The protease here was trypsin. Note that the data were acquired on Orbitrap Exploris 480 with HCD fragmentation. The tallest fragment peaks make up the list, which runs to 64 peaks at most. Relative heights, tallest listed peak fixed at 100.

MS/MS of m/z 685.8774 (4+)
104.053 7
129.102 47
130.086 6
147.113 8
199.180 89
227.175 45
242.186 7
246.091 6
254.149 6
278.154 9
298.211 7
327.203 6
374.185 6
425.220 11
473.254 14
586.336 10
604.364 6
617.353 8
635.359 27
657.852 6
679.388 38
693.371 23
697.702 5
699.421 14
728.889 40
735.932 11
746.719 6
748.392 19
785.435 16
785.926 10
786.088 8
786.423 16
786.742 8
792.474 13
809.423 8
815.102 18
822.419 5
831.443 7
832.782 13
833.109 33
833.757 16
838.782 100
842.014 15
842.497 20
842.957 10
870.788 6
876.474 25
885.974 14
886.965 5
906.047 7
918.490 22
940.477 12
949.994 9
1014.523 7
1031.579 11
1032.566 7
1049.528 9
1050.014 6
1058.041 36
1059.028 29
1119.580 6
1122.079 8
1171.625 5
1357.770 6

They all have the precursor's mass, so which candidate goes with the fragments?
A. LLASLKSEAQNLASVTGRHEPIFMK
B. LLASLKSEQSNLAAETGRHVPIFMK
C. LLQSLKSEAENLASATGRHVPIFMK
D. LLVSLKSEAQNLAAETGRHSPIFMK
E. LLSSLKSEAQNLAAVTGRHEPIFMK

Answer: B (LLASLKSEQSNLAAETGRHVPIFMK). Matches (b and y ions) = 17 for A, 22 for B, 8 for C, 7 for D and 12 for E.

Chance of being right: 99%
Ion assignments: 147.113: y1 | 278.154: y2 | 425.220: y3 | 635.359: y5 | 657.852: y11++ | 693.371: y12++ | 728.889: y13++ | 785.435: y14++ | 885.974: y16++ | 949.994: y17++ | 1014.523: y18++ | 1058.041: y19++ | 1122.079: y20++ | 748.392: y20+++ | 786.088: y21+++ | 815.102: y22+++ | 838.782: y23+++ | 876.474: y24+++ | 227.175: b2 | 298.211: b3 | 842.497: b8 | 1171.625: b11 | 129.102: y1-H2O | 130.086: y1-NH3 | 1049.528: y19-NH3++ | 199.180: a2 | 242.186: int. LK | 104.053: imm. M | 786.423: y21+++ iso1
Likely interfering peptide: MNKVLIPTKLSDVAANTLK (3+, m/z 686.07): 246.091: b2 | 374.185: b3 | 473.254: b4 | 586.336: b5 | 699.421: b6 | 918.490: y9 | 1031.579: y10 | 1357.770: y13